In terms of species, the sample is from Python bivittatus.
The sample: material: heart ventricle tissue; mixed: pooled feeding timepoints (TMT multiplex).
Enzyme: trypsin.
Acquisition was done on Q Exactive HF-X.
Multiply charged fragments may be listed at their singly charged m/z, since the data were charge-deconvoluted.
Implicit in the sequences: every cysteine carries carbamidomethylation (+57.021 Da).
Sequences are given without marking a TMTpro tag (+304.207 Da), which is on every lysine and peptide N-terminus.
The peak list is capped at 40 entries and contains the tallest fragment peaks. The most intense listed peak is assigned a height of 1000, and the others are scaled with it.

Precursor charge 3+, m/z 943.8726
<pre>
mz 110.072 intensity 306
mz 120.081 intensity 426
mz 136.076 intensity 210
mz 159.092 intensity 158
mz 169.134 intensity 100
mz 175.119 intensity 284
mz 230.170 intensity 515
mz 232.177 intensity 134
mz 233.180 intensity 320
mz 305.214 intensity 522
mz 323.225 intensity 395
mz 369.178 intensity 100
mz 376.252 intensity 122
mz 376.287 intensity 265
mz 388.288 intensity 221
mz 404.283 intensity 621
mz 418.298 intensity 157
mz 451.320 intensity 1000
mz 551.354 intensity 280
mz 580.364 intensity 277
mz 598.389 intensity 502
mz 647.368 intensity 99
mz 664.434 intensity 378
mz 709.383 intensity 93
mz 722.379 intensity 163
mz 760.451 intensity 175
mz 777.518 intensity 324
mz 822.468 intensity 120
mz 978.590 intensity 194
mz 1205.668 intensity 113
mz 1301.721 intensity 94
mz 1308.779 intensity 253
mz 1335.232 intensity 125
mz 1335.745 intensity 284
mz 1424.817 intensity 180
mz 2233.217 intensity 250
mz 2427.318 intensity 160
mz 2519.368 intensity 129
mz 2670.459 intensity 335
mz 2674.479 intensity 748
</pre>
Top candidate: VFLLSNWELDKYDFK
Match probability: 99%
Molecular formula: C117[13C]21H208N22[15N]6O34; Calculated mass: 2828.5934 Da; Mass error: +0.9 ppm; Explained intensity: 46%; Bond coverage: 8 of 14; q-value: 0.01; Protein: Interferon-inducible GTPase 5 isoform X1 (IRGC, A0A9F2R685); Species: Python bivittatus; Measured neutral mass: 2828.596 Da
Peak annotations:
120.081 immonium F
136.076 immonium Y
159.092 immonium W
305.214 intact tag
376.287 a(1)
404.283 b(1)
451.320 y(1)
551.354 b(2)
598.389 y(2)
664.434 b(3)
777.518 b(4)
978.590 b(6)
1308.779 y(5)